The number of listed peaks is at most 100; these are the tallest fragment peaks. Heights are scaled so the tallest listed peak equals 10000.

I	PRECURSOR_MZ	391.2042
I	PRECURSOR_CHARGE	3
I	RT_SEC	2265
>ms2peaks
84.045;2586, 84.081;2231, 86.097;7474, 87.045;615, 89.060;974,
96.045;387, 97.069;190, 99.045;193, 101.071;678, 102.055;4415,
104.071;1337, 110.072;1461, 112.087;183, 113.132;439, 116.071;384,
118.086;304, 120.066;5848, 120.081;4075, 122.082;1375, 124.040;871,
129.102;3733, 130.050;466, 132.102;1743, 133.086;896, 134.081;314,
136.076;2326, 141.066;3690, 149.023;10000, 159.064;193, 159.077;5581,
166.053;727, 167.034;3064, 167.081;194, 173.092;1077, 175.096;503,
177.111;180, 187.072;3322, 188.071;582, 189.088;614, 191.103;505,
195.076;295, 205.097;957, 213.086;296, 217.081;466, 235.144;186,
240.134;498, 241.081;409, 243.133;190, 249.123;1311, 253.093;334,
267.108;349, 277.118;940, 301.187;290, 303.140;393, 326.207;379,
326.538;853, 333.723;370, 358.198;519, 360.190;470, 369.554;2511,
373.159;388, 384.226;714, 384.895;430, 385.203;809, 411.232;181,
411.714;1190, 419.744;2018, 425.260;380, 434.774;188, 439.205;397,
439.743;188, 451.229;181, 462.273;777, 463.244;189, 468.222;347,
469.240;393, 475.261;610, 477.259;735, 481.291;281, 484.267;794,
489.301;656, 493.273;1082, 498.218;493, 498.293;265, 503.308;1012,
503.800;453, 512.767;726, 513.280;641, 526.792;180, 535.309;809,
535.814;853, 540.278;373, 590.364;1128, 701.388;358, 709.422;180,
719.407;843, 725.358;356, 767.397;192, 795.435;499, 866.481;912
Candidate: GEFEKKYVAT
Posterior probability: 99%
Close rivals: none close
Modifications: none | Formula: C54H82N12O17 | Theoretical neutral mass: 1170.5921 Da | Bond coverage: 5 of 9 | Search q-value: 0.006 | Order taken from the database: G1-E2, F3-E4, Y7-V8
Labelled peaks: 120.066 -> y1 | 159.077 -> a2 | 102.055 -> y1-H2O | 120.081 -> F immonium | 187.072 -> b2 | 84.045 -> E-H2O immonium | 136.076 -> Y immonium | 84.081 -> K-NH3 immonium | 493.273 -> y8++ | 173.092 -> y2-H2O | 385.203 -> precursor-H2O+++ | 484.267 -> y8-H2O++ | 462.273 -> internal KYVA | 191.103 -> y2 | 360.190 -> b6++ | 709.422 -> y6

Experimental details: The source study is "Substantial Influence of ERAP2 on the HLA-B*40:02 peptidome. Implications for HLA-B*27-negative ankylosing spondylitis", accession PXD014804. The sample was obtained from Homo sapiens. Conditions of this sample: strain: HMy2.C1R transfected with HLA-B*40:02; material: B lymphoblastoid cells; extract: HLA class I-bound peptides (W6/32 immunoaffinity, acid elution). The peptides under study were measured in the absence of a protease digestion step. Mass spectrometer: Q Exactive. Fragmentation method: HCD.